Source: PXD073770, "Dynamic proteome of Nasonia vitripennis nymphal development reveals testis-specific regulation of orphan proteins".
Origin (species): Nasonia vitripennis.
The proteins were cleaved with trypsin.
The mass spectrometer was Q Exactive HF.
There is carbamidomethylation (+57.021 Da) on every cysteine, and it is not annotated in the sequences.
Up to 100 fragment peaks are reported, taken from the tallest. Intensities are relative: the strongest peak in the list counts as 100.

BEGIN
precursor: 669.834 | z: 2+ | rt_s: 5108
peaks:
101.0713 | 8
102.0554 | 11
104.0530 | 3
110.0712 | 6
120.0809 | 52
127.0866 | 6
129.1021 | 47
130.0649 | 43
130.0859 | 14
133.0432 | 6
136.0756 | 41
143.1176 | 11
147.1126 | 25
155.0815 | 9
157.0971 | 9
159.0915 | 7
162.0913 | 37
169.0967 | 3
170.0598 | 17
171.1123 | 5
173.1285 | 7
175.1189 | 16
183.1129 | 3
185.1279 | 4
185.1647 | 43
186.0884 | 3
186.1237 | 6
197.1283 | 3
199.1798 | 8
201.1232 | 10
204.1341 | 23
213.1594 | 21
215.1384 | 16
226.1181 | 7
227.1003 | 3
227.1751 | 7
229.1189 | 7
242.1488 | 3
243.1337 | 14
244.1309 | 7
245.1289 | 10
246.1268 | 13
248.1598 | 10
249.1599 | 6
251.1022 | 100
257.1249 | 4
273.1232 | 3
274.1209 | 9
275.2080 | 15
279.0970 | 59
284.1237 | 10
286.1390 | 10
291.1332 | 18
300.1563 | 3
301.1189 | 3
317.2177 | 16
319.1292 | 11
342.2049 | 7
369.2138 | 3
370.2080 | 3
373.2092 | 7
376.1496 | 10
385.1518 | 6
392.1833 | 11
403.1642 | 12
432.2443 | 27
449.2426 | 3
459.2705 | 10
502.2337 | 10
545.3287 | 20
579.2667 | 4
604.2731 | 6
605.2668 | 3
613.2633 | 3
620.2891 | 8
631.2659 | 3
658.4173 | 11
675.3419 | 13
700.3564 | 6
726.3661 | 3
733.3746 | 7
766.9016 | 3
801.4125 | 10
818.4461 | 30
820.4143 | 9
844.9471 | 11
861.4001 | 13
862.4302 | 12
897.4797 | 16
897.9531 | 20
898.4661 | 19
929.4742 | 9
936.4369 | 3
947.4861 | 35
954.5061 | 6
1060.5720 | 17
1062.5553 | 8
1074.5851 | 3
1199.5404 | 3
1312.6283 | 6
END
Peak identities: 147.1126 is y1 +K; 204.1341 is y2 +G; 317.2177 is y3 +L; 432.2443 is y4 +D; 545.3287 is y5 +I; 658.4173 is y6 +I; 818.4461 is y7 +C; 947.4861 is y8 +E; 1060.5720 is y9 +L; 279.0970 is b2 +DY; 392.1833 is b3 +L; 129.1021 is y1-H2O; 130.0859 is y1-NH3; 186.1237 is y2-H2O; 801.4125 is y7-NH3; 929.4742 is y8-H2O; 251.1022 is a2; 286.1390 is int. DLG; 342.2049 is int. IID; 385.1518 is int. LEC-H2O; 403.1642 is int. LEC; 502.2337 is int. CIID; 102.0554 is immonium E; 133.0432 is immonium C(cam); 136.0756 is immonium Y
Possible identities: {"DYLECIIDLGK": "99%"}
Chemical formula: C59H95N13O20S; Theoretical neutral mass: 1337.6537 Da; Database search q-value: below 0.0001; Neutral mass: 1337.653 Da; Stretches of unproven order: D1-Y2